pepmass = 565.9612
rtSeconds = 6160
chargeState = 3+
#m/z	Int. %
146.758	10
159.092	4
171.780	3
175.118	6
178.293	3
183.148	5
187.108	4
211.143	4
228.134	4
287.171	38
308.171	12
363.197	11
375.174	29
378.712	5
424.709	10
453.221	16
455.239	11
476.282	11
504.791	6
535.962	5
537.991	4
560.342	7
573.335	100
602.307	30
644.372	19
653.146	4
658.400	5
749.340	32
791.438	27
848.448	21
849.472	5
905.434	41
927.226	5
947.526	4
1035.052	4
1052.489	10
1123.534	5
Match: [Carbamidomethyl]-LHFFM[Oxidation]VGFAPLTSR 0.45 or LH[Carbamidomethyl]FFM[Oxidation]VGFAPLTSR 0.30 or something unlisted 0.25
Fragment assignments for the leading candidate: 175.118: y1, 363.197: y3, 476.282: y4, 573.335: y5, 287.171: y5++, 644.372: y6, 791.438: y7, 947.526: y9, 308.171: b2, 455.239: b3, 602.307: b4, 749.340: b5, 375.174: b5++, 424.709: b6++, 905.434: b7, 453.221: b7++, 1052.489: b8, 1123.534: b9, 183.148: PL-CO internal, 211.143: PL internal

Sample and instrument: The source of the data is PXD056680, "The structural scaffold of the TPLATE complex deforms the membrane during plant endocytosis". Sampled organism(s): Arabidopsis thaliana. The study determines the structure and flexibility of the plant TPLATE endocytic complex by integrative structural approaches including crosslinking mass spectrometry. The enzyme used for digestion was trypsin.